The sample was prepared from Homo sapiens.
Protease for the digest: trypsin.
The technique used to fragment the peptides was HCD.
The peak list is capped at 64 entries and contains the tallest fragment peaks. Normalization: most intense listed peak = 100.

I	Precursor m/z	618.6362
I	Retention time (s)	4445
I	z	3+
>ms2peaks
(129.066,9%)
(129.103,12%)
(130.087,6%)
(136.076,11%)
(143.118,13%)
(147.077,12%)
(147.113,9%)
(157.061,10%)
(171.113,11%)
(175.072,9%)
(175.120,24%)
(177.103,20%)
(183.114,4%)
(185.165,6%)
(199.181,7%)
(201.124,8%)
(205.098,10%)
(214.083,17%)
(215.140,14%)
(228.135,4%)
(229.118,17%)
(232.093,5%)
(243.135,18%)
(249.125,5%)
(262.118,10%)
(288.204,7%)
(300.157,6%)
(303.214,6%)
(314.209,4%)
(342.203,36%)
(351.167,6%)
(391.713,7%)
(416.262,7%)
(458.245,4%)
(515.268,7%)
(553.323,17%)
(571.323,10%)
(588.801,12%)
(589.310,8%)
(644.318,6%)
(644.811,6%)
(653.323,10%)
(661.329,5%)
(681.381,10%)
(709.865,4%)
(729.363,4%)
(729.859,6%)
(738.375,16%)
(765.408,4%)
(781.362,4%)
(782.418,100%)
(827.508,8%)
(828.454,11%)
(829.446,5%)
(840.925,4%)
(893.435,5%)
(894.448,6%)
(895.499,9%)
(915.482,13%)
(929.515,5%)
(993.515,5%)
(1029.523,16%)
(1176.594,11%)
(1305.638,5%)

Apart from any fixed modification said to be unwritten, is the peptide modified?
No, nothing to report.

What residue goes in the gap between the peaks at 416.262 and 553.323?
A gap of 137.061 fits histidine (H), residue mass 137.059.

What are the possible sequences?
SSGFGLEFNSFQHQLR - 99%

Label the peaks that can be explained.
{"a2": 147.08, "b2-H2O": 157.06, "b2": 175.07, "y1": 175.12, "b3-H2O": 214.08, "b3": 232.09, "internal-GFG": 262.12, "y2": 288.20, "internal-GLE": 300.16, "y3": 416.26, "y7++": 458.25, "y8++": 515.27, "y4": 553.32, "y9++": 588.80, "y10-H2O++": 644.32, "y10-NH3++": 644.81, "y10++": 653.32, "y5": 681.38, "y11++": 709.87, "y12-H2O++": 729.36, "y12-NH3++": 729.86, "y12++": 738.38, "y6": 828.45, "y7": 915.48, "y8": 1029.52, "y9": 1176.59, "y10": 1305.64}

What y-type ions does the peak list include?
y1, y2, y3, y4, y5, y6, y7, y8, y9, y10, y11 and y12.